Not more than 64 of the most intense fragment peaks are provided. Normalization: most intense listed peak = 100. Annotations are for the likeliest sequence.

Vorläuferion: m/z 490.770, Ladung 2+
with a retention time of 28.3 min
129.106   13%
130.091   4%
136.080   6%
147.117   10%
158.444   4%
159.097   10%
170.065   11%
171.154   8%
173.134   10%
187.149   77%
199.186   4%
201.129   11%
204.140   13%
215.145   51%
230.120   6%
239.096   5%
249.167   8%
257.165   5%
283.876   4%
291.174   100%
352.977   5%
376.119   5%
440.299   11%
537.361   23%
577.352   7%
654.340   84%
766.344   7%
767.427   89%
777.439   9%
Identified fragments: y6 = 654.340 | y7 = 767.427
Proposed peptide: VNLYSLSGK (90%)
PTMs: none
Molecular formula: C44H73N11O14
Monoisotopic mass: 979.5338 Da
Backbone bonds with an ion: 2 of 8
Observed mass: 979.525 Da
Residues the ladder does not order: V1-N2, Y4-K9

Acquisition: Organism: Homo sapiens. Fragmentation technique: HCD.